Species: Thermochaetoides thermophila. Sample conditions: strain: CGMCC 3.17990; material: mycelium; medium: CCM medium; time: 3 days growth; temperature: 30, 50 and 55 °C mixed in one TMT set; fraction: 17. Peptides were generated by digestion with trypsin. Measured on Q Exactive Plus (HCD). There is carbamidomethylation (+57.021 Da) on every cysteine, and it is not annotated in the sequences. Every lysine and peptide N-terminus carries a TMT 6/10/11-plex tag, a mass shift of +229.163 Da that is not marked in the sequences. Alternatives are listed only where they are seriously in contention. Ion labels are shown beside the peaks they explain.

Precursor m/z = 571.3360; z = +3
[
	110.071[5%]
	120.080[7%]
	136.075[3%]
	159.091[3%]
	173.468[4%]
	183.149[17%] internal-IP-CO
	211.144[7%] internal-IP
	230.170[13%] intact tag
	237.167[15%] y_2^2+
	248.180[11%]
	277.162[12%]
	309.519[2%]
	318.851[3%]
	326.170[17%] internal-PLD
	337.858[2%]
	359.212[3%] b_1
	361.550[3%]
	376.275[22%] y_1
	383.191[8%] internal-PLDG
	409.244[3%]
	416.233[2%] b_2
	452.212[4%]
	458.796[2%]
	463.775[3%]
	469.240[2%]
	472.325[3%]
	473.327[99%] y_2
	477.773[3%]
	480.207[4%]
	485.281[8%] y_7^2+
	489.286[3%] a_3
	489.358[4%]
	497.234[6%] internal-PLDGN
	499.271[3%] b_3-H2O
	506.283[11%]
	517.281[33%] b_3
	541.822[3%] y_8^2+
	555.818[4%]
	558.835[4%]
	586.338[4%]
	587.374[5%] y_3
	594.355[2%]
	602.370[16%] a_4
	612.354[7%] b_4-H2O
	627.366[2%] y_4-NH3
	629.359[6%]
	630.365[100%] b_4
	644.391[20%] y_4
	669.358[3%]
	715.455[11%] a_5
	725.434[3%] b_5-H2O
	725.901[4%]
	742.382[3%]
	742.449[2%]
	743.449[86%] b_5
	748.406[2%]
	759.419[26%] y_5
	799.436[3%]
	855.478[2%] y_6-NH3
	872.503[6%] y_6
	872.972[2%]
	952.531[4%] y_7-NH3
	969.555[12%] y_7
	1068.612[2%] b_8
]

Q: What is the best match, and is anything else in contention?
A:
* EGTIIPLDGNPK: very high

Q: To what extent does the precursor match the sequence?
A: The computed m/z is 571.3380; the error is therefore -3.5 ppm.

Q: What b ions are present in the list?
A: b1, b2, b3, b4, b5 and b8.

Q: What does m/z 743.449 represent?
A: The peak at m/z 743.449 is b_5: the first 5 residues (EGTII), charge 1+.